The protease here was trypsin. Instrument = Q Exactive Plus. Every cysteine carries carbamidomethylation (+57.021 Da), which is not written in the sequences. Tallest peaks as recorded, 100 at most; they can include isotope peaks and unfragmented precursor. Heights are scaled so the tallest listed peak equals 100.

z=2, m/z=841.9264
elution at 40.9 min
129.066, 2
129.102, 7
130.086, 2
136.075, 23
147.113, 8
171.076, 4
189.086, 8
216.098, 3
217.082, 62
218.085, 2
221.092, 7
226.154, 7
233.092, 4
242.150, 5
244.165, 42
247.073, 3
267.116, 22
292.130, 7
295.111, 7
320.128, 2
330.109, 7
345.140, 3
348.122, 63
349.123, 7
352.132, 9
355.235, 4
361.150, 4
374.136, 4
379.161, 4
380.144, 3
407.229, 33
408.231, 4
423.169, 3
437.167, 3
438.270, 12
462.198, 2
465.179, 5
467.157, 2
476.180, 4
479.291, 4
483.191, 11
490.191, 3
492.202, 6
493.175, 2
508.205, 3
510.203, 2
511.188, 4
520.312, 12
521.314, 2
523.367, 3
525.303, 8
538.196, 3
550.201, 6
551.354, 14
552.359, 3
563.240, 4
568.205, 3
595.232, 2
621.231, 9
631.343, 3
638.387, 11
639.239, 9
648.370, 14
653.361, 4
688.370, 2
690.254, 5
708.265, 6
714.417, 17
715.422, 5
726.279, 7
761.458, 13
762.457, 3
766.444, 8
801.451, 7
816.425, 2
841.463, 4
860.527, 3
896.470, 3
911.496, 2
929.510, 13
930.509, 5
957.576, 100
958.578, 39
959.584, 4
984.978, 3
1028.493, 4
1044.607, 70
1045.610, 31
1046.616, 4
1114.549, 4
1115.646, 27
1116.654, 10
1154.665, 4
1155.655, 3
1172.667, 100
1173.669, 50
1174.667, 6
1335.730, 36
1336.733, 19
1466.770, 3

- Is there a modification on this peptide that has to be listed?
  No, none.

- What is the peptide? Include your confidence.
  TDMYGASPVLQIYPK 99%

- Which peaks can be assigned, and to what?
  y8 at 957.576 | y11 at 1172.667 | y9 at 1044.607 | b3 at 348.122 | b2 at 217.082 | y11 isotope at 1173.669 | y2 at 244.165 | y8 isotope at 958.578 | y12 at 1335.730 | y3 at 407.229 | y9 isotope at 1045.610 | y10 at 1115.646 | imm. Y at 136.075 | internal-MY-CO at 267.116 | y12 isotope at 1336.733 | internal-PVLQIY at 714.417 | y5 at 648.370 | internal-PVLQI at 551.354 | y6 at 761.458 | internal-PVLQ at 438.270 | y4 at 520.312 | a4 at 483.191 | y10 isotope at 1116.654 | internal-MYG at 352.132 | b6 at 639.239 | b6-H2O at 621.231 | a2 at 189.086 | y1 at 147.113 | b3 isotope at 349.123 | b7 at 726.279 | internal-MY at 295.111 | b3-H2O at 330.109 | y1-H2O at 129.102 | internal-YGA at 292.130 | internal-YG at 221.092 | y2-H2O at 226.154 | b5-H2O at 550.201 | b7-H2O at 708.265 | y11 2nd isotope at 1174.667 | internal-PVLQIY isotope at 715.422 | internal-LQ at 242.150 | y8^2 at 479.291 | y11-H2O at 1154.665 | b4 at 511.188 | y9 2nd isotope at 1046.616 | y8 2nd isotope at 959.584 | y3 isotope at 408.231 | internal-YGAS at 379.161 | internal-LQI at 355.235 | internal-MYGA at 423.169 | internal-PVLQI isotope at 552.359 | y5-NH3 at 631.343 | y7 at 860.527 | y6 isotope at 762.457 | b5 at 568.205 | internal-GAS at 216.098 | y13 at 1466.770 | internal-DM at 247.073 | y1-NH3 at 130.086 | internal-GA at 129.066 | b4-H2O at 493.175 | a3 at 320.128 | b2 isotope at 218.085 | y4 isotope at 521.314 | internal-DMYG at 467.157